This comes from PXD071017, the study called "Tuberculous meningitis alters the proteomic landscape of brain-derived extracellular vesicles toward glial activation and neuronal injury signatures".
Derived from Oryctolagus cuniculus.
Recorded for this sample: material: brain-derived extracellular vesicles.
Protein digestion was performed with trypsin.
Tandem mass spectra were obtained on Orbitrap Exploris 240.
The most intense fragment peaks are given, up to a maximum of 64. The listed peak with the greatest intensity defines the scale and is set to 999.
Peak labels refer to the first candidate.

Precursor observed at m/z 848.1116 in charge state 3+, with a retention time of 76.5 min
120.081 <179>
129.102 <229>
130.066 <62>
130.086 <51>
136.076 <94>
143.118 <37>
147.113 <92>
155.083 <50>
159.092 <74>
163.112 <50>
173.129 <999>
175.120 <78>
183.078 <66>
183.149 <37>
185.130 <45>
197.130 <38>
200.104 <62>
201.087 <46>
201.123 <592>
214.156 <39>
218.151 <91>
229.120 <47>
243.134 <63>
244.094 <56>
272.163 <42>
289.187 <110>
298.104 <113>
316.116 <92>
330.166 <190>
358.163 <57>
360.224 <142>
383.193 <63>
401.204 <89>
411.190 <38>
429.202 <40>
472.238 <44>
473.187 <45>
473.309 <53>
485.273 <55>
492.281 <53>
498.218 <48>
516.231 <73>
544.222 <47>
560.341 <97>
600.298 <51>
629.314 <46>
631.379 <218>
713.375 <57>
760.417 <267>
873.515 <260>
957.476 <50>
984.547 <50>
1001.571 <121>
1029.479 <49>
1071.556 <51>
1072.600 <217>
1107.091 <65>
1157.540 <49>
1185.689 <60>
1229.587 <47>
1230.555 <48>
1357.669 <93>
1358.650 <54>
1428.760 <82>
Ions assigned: y1 (147.113) | y2 (218.151) | y3 (289.187) | y4 (360.224) | y5 (473.309) | y6 (560.341) | y7 (631.379) | y8 (760.417) | y9 (873.515) | y10 (1001.571) | y11 (1072.600) | y12 (1185.689) | y14 (1428.760) | y20++ (1071.556) | y21++ (1107.091) | b2 (201.123) | b3 (330.166) | b4 (401.204) | b5 (516.231) | b6 (629.314) | b11 (1229.587) | b12 (1357.669) | y1-H2O (129.102) | y1-NH3 (130.086) | y3-NH3 (272.163) | y10-NH3 (984.547) | y10-H2O++ (492.281) | b4-H2O (383.193) | b5-H2O (498.218) | a2 (173.129) | int(EA-H2O) (183.078) | int(IA) (185.130) | int(AQ) (200.104) | int(EA) (201.087) | int(DL) (229.120) | int(LE) (243.134) | int(DQ) (244.094) | int(EAD-H2O) (298.104) | int(EAD) (316.116) | int(DLE) (358.163) | int(DLKD) (472.238) | int(DLED) (473.187) | int(LKDQ) (485.273)
Interpretation: SLEADLEDLKDQIAQLEASLAAAK (99%)
PTMs: none | Chemical formula: C109H184N28O41 | Precursor mass error: -1.7 ppm | Explained intensity: 82% | Backbone bonds with an ion: 19 of 23 | Protein: Lamin-B1 (LMNB1, G1ST69)